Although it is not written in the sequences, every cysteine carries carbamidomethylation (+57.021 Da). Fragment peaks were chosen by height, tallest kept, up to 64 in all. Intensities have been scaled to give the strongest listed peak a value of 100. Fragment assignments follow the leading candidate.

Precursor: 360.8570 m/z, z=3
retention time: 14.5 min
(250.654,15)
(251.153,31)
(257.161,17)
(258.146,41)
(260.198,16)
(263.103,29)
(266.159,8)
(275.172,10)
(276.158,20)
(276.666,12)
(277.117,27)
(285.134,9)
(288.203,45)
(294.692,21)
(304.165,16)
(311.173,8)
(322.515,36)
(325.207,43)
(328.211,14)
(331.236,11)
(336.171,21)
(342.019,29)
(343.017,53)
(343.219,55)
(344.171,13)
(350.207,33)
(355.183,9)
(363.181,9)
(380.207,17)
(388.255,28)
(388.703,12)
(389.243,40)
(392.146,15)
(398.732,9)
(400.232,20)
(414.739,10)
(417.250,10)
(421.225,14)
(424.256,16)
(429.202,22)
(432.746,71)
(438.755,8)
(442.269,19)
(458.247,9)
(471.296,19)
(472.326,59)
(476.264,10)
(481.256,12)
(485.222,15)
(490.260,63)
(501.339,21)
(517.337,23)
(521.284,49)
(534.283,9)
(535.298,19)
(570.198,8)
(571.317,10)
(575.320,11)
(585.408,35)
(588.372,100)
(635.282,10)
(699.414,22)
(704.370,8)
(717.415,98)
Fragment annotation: y2 +EK = 276.16 | y3 +L = 389.24 | y4 +K = 517.34 | y5 +A = 588.37 | y5++ = 294.69 | y6 +E = 717.42 | y7++ +F = 432.75 | y8++ +D = 490.26 | y2-H2O = 258.15 | y4-NH3++ = 250.65 | y6-H2O = 699.41 | y6-H2O++ = 350.21 | y8-H2O++ = 481.26 | p-NH3+++ = 355.18 | internal DFE = 392.15 | internal EAKL = 442.27
Best candidate: TDFEAKLEK
Confidence: very high, 99%
PTMs: none
Chemical formula: C48H77N11O17
Monoisotopic mass: 1079.5499 Da
Precursor error: -0.7 ppm
From protein: 2-oxoisovalerate dehydrogenase subunit alpha (MXAN_4564, Q1D3P1)

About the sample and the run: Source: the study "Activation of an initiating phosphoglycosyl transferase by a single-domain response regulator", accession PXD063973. The sample derives from Myxococcus xanthus DK 1622. Sample details: strain: DK1622 background; material: cells. The peptides come from proteins digested with trypsin. Instrument: Orbitrap Exploris 480; fragmentation: HCD.